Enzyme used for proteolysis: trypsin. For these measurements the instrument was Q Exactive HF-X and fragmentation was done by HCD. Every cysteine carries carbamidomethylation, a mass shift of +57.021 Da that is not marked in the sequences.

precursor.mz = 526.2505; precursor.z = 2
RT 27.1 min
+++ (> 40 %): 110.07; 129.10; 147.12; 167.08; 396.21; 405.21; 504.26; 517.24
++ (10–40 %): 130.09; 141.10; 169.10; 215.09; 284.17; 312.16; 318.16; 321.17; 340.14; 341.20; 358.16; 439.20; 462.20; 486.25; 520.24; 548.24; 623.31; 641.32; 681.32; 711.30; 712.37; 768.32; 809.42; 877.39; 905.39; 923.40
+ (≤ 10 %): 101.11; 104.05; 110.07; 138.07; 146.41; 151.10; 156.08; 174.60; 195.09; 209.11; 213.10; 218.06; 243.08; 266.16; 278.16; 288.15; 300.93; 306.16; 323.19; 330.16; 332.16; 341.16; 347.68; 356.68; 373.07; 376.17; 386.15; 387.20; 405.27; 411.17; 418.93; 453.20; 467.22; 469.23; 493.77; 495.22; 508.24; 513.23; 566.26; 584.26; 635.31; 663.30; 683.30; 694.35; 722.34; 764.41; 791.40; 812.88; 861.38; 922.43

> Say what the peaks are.
101.11,imm K
104.05,imm M
110.07,imm H
129.10,y1-H2O
130.09,y1-NH3
141.10,internal PA-CO
147.12,y1
169.10,internal PA
195.09,internal GH
209.11,internal AH
215.09,a2
243.08,b2
266.16,y2-H2O
284.17,y2
306.16,internal PAH
321.17,y5²⁺
323.19,y3-H2O
340.14,b3
341.20,y3
356.68,y6²⁺
358.16,internal HYG
405.21,y7²⁺
411.17,b4
453.20,b8²⁺
469.23,internal PAHY
486.25,y4-H2O
495.22,internal HYGH
504.26,y4
517.24,precursor-H2O²⁺
520.24,a5
548.24,b5
641.32,y5
663.30,internal PAHYGH
683.30,a6
711.30,b6
712.37,y6
768.32,b7
809.42,y7
877.39,a8
905.39,b8

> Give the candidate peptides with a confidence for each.
(-17.03)-QMPAHYGHK
How sure: almost certain
Also possible: none in contention